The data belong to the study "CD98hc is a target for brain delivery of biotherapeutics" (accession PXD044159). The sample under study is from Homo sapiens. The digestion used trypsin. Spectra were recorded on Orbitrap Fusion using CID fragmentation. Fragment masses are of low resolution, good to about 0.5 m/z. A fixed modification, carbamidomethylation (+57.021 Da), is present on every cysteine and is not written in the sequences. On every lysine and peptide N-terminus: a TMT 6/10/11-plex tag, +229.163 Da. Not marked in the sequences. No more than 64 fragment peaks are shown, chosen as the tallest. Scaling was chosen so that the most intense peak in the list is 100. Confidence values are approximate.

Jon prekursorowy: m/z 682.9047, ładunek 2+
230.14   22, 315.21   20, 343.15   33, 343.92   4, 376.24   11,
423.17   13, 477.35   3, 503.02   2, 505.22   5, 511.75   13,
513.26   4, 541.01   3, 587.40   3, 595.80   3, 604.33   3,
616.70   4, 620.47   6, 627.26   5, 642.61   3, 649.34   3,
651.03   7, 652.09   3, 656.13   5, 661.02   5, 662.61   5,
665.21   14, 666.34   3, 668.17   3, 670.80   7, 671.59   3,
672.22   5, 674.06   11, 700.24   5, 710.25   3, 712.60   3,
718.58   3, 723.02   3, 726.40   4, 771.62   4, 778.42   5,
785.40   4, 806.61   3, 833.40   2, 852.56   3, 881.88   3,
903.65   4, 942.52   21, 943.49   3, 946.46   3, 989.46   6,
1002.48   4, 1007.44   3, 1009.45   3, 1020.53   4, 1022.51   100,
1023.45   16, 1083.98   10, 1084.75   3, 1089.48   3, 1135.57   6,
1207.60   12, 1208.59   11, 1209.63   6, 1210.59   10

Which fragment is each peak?
y1 +K (376.24); y2 +E (505.22); y3 +C (665.21); y4 +I (778.42); y6 +PF (1022.51); y6 2+ (511.75); b1 +L (343.15); b3 +PF (587.40); b6 +ICE (989.46); a1 (315.21); p-H2O 2+ (674.06); y3 isotope (666.34); y6 isotope (1023.45)

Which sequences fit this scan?
LPFICEK - 95%

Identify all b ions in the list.
b1, b3 and b6.

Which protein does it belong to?
Lymphocyte antigen 75 (LY75, O60449), residues 926 to 932.

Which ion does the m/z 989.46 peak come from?
Ion b6 is the peak at m/z 989.46: the first 6 residues (LPFICE), charge 1+.